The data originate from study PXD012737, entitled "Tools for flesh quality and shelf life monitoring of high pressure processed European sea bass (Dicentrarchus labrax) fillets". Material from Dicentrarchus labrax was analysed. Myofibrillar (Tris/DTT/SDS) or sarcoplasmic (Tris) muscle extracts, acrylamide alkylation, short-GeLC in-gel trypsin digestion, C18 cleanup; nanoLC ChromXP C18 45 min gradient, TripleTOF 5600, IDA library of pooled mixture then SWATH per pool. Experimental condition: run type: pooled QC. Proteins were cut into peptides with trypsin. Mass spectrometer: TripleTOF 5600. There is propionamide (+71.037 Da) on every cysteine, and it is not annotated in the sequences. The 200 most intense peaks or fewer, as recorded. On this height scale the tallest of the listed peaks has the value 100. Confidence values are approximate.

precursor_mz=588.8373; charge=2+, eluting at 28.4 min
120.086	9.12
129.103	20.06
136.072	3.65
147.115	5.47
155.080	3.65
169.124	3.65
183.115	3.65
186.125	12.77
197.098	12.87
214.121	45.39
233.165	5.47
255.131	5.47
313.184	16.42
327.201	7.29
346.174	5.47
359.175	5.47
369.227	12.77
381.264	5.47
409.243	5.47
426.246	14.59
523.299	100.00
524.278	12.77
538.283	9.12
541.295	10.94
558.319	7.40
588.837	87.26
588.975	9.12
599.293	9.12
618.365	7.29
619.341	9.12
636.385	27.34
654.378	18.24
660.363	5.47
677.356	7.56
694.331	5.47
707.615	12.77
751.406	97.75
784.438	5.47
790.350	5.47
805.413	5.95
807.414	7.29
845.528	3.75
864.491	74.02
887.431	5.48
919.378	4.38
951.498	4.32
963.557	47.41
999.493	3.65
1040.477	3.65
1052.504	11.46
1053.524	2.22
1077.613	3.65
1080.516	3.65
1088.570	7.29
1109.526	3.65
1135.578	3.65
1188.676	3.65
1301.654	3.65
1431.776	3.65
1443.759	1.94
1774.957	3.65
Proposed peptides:
- VNVLDLPGPPR, 0.99
Modifications: none
Calculated mass: 1175.6663 Da
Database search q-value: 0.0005
Organism: Dicentrarchus labrax
Residues whose order the peaks leave open: P9-R11
Marked peaks:
369.227,y(3)
426.246,y(4)
523.299,y(5)
636.385,y(6)
751.406,y(7)
864.491,y(8)
963.557,y(9)
1077.613,y(10)
214.121,b(2)
313.184,b(3)
541.295,b(5)
654.378,b(6)
409.243,b(4)-17
524.278,b(5)-17
186.125,a(2)
588.837,prec^2+
155.080,int(PG)
327.201,int(NVL)